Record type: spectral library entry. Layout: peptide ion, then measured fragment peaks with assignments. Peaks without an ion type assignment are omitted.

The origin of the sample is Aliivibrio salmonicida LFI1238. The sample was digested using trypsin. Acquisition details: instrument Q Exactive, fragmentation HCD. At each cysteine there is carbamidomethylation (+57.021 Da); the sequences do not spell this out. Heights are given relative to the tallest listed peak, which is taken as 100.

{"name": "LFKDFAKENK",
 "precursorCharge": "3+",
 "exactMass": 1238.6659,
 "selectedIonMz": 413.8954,
 "peaks": [[129.102, 100, "y1-H2O+"], [86.097, 84, "L/I immonium"], [120.081, 47, "F immonium"], [233.165, 14, "a2+"], [147.113, 12, "y1+"], [490.263, 10, "b8++"], [851.426, 9, "y7+"], [130.086, 8, "y1-NH3+"], [563.798, 6, "y9++"], [244.129, 5, "y2-NH3+"], [372.187, 4, "y3-H2O+"], [589.330, 4, "y5+"], [736.398, 4, "y6+"], [102.055, 4, "E immonium"], [276.170, 4, "int(FK)"], [390.198, 4, "y3+"], [101.108, 3, "K immonium"], [481.750, 3, "b8-NH3++"], [518.292, 3, "y4+"], [368.703, 3, "y6++"], [263.102, 3, "int(DF)"], [834.403, 3, "y7-NH3+"], [200.139, 2, "int(AK)"], [235.107, 2, "int(DF-CO)"], [833.415, 2, "y7-H2O+"], [87.056, 2, "N immonium"], [426.718, 2, "y7++ M+1"], [426.216, 2, "y7++"], [408.223, 2, "prec-NH3+++"], [719.369, 2, "y6-NH3+"], [501.267, 2, "y4-NH3+"], [462.235, 2, "int(KDFA)"], [481.257, 2, "b8-H2O++"]]}
How sure: near certain

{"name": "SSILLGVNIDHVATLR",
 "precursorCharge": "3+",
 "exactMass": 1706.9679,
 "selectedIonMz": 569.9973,
 "peaks": [[270.144, 100, "b3-H2O+"], [811.441, 76, "y7+"], [597.833, 63, "y11++"], [696.414, 61, "y6+"], [288.203, 52, "y2+"], [288.155, 51, "b3+"], [654.374, 47, "y12++"], [199.180, 45, "int(IL-CO)"], [460.287, 41, "y4+"], [519.788, 38, "y9++"], [1038.568, 35, "y9+"], [227.175, 34, "int(IL)"], [175.119, 33, "y1+"], [129.102, 32, "int(GV-CO)"], [559.356, 29, "y5+"], [271.138, 29, "int(GVN)"], [924.525, 24, "y8+"], [200.139, 19, "int(NI-CO)"], [401.239, 18, "b4+"], [710.916, 17, "y13++"], [175.071, 16, "b2+"], [157.097, 16, "int(GV)"], [284.197, 16, "int(LLG)"], [1194.658, 15, "y11+"], [147.076, 14, "a2+"], [384.224, 14, "int(LGVN)"], [348.711, 13, "y6++"], [389.250, 13, "y3+"], [201.123, 12, "int(SI)"], [173.128, 12, "int(SI-CO)"], [214.119, 10, "int(VN)"], [228.134, 10, "int(NI)"], [383.229, 9, "b4-H2O+"], [171.113, 9, "int(LG)"], [462.767, 9, "y8++"], [270.181, 8, "int(LGV)"], [373.245, 8, "a4+"], [645.864, 8, "y12-NH3++"], [511.278, 7, "y9-NH3++"], [406.224, 7, "y7++"], [157.061, 7, "b2-H2O+"], [253.093, 7, "int(DH)"], [589.322, 6, "y11-NH3++"]]}
How sure: near certain

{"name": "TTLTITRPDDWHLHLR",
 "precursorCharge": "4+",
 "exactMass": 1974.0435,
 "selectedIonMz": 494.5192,
 "peaks": [[175.119, 100, "y1+"], [538.346, 100, "y4+"], [425.262, 72, "y3+"], [830.441, 67, "y13++"], [175.108, 63, "a2+"], [431.246, 47, "y6++"], [203.103, 42, "b2+"], [338.206, 39, "y5++"], [779.916, 39, "y12++"], [553.962, 36, "y13+++"], [159.092, 30, "W immonium"], [675.404, 28, "y5+"], [591.657, 27, "y14+++"], [185.092, 27, "b2-H2O+"], [288.203, 27, "y2+"], [422.732, 24, "y6-NH3++"], [723.371, 22, "y11++"], [158.092, 21, "y1-NH3+"], [861.483, 19, "y6+"]]}
How sure: near certain